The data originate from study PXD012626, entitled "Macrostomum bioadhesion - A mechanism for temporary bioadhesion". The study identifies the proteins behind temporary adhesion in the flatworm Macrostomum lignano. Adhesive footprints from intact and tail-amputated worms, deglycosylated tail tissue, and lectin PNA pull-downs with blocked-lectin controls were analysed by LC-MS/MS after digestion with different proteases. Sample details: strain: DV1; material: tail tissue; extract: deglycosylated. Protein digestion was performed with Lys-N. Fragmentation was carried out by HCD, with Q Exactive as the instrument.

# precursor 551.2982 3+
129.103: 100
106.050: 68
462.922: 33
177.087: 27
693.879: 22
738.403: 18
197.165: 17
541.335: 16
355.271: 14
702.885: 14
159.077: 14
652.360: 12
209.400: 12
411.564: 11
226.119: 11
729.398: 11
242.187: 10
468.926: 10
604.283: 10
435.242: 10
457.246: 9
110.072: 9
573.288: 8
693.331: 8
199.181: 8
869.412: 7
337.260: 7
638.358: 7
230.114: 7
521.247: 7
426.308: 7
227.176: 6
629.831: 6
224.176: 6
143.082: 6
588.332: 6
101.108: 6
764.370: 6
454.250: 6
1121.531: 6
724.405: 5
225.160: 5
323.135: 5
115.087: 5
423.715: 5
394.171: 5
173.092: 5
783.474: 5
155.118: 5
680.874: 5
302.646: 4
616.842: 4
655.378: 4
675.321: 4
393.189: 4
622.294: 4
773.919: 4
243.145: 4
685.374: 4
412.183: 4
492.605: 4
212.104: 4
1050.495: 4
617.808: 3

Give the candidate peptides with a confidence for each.
- KLIADNKPSAHGATAAS [99%]

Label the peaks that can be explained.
{"106.050": "y1", "177.087": "y2", "693.879": "b14-H2O++", "738.403": "b15++", "541.335": "b5", "355.271": "b3", "702.885": "b14++", "159.077": "y2-H2O", "652.360": "b13++", "729.398": "b15-H2O++", "242.187": "b2", "110.072": "immonium H", "199.181": "internal LI-CO", "869.412": "y10", "337.260": "b3-H2O", "638.358": "b6-NH3", "230.114": "y3-H2O", "521.247": "internal PSAHGA", "426.308": "b4", "227.176": "internal LI", "224.176": "b2-H2O", "143.082": "internal AA", "588.332": "b11++", "101.108": "a1", "225.160": "b2-NH3", "115.087": "internal AA-CO", "173.092": "internal AT", "783.474": "b7", "616.842": "b12++", "655.378": "b6", "393.189": "internal PSAH", "773.919": "b16++", "243.145": "internal NK"}